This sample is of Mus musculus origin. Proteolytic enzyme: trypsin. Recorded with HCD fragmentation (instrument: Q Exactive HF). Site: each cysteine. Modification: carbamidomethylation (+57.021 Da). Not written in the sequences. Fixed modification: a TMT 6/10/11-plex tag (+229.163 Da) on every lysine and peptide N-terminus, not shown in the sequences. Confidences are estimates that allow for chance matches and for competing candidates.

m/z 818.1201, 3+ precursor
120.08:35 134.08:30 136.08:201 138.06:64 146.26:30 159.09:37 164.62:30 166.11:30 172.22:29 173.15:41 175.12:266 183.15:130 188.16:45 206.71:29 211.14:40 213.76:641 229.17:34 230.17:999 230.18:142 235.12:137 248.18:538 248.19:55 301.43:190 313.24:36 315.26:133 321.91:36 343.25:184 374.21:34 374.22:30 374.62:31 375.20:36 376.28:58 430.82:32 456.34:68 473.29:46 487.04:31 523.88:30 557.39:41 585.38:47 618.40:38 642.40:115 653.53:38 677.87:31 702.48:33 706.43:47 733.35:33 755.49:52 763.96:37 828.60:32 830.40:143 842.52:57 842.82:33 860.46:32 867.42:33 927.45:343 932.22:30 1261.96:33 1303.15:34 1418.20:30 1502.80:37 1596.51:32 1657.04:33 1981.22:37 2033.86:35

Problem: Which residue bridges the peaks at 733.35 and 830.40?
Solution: The difference is 97.05, which corresponds to proline (P), residue mass 97.05.

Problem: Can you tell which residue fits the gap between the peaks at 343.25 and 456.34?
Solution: The gap equals 113.09 and corresponds to leucine or isoleucine (L/I), which has a residue mass of 113.08.

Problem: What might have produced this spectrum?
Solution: LLEGLSYYKPPSPSSAER
Confidence: very strong, 99%

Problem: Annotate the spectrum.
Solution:
ion	m/z
tag ion	230.17
y9	927.45
y1	175.12
immonium Y	136.08
b1	343.25
y8	830.40
a1	315.26
b4	642.40
b2	456.34
b6	842.52
b5	755.49
b3	585.38
a3	557.39
y3	375.20
y7	733.35